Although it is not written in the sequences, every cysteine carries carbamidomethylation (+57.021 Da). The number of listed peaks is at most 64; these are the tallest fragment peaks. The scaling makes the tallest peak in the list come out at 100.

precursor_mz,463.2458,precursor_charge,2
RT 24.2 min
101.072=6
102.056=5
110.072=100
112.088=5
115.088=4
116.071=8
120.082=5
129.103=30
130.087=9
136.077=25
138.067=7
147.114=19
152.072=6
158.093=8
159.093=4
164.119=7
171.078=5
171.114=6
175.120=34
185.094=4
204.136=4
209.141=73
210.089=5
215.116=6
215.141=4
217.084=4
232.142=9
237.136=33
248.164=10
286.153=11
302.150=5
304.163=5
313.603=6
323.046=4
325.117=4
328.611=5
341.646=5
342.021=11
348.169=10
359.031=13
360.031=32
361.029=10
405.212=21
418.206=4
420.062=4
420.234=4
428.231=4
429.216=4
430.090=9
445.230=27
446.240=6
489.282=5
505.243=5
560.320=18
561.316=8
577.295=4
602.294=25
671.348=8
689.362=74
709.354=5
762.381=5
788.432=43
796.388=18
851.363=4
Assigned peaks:
m/z 175.12: y1
m/z 489.28: y5
m/z 560.32: y6
m/z 689.36: y7
m/z 788.43: y8
m/z 237.14: b2
m/z 304.16: b6 2+
m/z 158.09: y1-NH3
m/z 302.15: y3-NH3
m/z 671.35: y7-H2O
m/z 348.17: b3-H2O
m/z 209.14: a2
m/z 171.11: int GL
m/z 102.06: Imm-E
m/z 110.07: Imm-H
m/z 112.09: Imm-R-NH3
Suggested sequence: HVEAGLGSR - strong, 90%
Error: -0.7 ppm; Explained intensity: 50%; Cleavages seen: 6 of 8; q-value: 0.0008; Protein: Dynamin-type G domain-containing protein (101737843, A0A8R2HSM9); Residues: 474-482

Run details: Sample organism: Bombyx mori. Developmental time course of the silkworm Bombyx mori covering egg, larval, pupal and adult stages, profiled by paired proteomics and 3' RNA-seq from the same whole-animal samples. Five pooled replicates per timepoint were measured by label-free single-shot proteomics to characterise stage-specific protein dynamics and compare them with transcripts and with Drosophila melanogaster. Enzyme used for proteolysis: trypsin. Fragmentation was carried out by HCD, with Orbitrap Exploris 480 as the instrument.